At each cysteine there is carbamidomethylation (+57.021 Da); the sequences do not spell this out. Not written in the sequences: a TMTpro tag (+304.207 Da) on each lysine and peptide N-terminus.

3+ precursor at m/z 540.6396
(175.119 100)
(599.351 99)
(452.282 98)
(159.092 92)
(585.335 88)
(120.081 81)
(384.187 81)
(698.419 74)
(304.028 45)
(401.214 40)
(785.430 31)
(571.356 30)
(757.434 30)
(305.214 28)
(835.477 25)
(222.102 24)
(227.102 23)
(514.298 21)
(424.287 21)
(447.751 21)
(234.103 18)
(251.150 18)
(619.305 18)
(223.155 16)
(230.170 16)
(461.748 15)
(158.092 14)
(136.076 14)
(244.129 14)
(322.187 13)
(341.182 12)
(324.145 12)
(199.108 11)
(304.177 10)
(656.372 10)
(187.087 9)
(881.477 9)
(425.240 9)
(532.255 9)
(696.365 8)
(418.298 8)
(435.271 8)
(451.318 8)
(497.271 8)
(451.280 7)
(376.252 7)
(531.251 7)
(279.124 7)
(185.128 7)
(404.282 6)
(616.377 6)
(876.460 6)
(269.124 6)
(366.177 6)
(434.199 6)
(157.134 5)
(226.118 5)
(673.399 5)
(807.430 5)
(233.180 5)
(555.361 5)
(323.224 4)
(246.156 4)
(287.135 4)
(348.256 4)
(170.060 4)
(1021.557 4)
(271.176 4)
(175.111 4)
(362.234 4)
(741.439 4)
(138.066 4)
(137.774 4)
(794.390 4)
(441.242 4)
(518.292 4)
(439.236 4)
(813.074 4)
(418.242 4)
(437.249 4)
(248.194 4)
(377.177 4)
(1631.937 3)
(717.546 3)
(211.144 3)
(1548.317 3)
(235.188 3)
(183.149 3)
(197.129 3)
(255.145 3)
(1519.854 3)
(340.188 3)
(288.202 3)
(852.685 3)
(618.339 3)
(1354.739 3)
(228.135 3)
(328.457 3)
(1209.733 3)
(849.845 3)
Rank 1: FFWHLALPER [confident]
Chemical formula: C74[13C]7H115N17[15N]2O16
Explained intensity: 70%
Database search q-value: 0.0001
Source protein: Caspase-6 (Casp6, O35397)
Precursor neutral mass: 1618.897 Da
Residues the ladder does not order: P8-E9
Peak assignments: 120.081: immonium F | 157.134: internal LA-CO | 158.092: y1-NH3 | 159.092: immonium W | 175.119: y1 | 183.149: internal LP-CO | 185.128: internal LA | 199.108: internal PE-CO | 211.144: internal LP | 223.155: internal HL-CO | 227.102: internal PE | 251.150: internal HL | 287.135: y2-NH3 | 305.214: tag ion | 322.187: internal HLA | 324.145: internal WH | 340.188: internal LPE | 384.187: y3-NH3 | 401.214: y3 | 418.242: y7++ | 424.287: a1 | 435.271: internal HLAL | 452.282: b1 | 461.748: b4++ | 497.271: y4-NH3 | 514.298: y4 | 518.292: b5++ | 571.356: a2 | 585.335: y5 | 599.351: b2 | 698.419: y6 | 757.434: a3 | 785.430: b3 | 835.477: y7 | 1021.557: y8

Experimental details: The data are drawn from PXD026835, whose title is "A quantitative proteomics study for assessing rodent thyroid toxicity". The material is from Rattus norvegicus. Conditions of this sample: strain: Wistar (RjHan:WI), male; material: liver; fraction: 2. The protein sample was treated with trypsin for digestion. Run on Q Exactive HF, fragmented with HCD.